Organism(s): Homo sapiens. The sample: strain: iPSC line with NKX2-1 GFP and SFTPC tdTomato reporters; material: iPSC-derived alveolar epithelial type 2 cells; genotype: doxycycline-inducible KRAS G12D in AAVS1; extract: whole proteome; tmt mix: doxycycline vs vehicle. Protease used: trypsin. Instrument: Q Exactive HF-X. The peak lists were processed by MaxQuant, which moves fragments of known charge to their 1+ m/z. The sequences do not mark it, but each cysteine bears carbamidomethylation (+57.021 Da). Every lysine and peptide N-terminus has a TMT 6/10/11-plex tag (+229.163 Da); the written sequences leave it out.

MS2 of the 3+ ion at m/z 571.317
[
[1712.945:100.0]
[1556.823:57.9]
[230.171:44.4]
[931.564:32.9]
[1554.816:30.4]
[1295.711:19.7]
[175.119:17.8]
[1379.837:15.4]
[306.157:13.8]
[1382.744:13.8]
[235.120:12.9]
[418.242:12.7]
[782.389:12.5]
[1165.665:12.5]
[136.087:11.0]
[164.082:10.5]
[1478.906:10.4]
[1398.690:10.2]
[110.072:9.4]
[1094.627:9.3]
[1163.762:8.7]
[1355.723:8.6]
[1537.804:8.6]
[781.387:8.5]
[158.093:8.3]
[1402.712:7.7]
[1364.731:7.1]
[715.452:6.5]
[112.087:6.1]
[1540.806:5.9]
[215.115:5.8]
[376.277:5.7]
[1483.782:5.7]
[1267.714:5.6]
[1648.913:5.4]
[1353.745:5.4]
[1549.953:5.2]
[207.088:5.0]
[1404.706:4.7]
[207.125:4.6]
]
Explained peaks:
  175.119 y1 +R
  418.242 y4 +SVG
  781.387 y7 +YAE
  931.564 b4
  1094.627 b5 +Y
  1165.665 b6 +A
  158.093 y1-NH3
  215.115 y2-NH3
  112.087 imm. R-NH3
  230.171 tag ion
Call: QTKDYAESVGR
Conf.: 0.99
Also possible: -
Formula: C68[13C]8H124N18[15N]2O24
Share of listed intensity explained: 27%
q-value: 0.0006
Protein's organism: Homo sapiens
Observed mass: 1710.929 Da
Residues whose order the peaks leave open: Q1-D4, S8-G10